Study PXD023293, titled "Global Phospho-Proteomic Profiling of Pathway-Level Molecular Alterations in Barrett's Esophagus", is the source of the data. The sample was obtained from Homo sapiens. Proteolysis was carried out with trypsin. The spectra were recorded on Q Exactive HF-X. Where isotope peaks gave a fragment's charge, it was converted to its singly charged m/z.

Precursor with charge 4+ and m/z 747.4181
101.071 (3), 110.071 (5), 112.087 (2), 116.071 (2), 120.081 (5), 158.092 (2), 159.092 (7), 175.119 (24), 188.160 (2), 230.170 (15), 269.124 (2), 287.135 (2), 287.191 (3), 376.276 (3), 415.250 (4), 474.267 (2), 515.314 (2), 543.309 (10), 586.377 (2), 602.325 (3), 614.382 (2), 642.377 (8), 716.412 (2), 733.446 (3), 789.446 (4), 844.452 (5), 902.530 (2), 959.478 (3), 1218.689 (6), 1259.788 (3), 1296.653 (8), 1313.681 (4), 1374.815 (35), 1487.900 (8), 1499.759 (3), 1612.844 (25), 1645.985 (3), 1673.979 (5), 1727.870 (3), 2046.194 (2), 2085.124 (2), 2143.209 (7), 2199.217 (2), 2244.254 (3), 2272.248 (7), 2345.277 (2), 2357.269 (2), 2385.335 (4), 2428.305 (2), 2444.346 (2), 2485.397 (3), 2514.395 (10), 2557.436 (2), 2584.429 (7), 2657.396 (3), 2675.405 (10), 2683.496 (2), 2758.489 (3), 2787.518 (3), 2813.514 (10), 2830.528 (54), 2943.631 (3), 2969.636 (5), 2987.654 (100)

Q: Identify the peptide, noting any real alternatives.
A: [TMT6plex]-GQQVFLK[TMT6plex]DIWPTRDEIQAVER
Estimated probability: 99%
Other possibilities: none

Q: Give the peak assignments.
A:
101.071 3 imm(Q)
110.071 5 ?
112.087 2 imm(R-NH3)
116.071 2 ?
120.081 5 imm(F)
158.092 2 y1-NH3
159.092 7 imm(W)
175.119 24 y1
188.160 2 ?
230.170 15 intact tag
269.124 2 ?
287.135 2 y2-NH3
287.191 3 b1
376.276 3 ?
415.250 4 b2
474.267 2 y4
515.314 2 a3
543.309 10 b3
586.377 2 int. LK[TMT6plex]D
602.325 3 y5
614.382 2 a4
642.377 8 b4
716.412 2 ?
733.446 3 int. FLK[TMT6plex]D
789.446 4 b5
844.452 5 y7
902.530 2 b6
959.478 3 y8
1218.689 6 ?
1259.788 3 b7
1296.653 8 y11-NH3
1313.681 4 y11
1374.815 35 b8
1487.900 8 b9
1499.759 3 y12
1612.844 25 y13
1645.985 3 a10
1673.979 5 b10
1727.870 3 y14
2046.194 2 ?
2085.124 2 y15
2143.209 7 b14
2199.217 2 ?
2244.254 3 a15
2272.248 7 b15
2345.277 2 y17
2357.269 2 ?
2385.335 4 b16
2428.305 2 ?
2444.346 2 y18
2485.397 3 ?
2514.395 10 ?
2557.436 2 ?
2584.429 7 b18
2657.396 3 ?
2675.405 10 ?
2683.496 2 b19
2758.489 3 ?
2787.518 3 ?
2813.514 10 ?
2830.528 54 ?
2943.631 3 ?
2969.636 5 ?
2987.654 100 ?

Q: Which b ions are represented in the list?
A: b1, b2, b3, b4, b5, b6, b7, b8, b9, b10, b14, b15, b16, b18 and b19.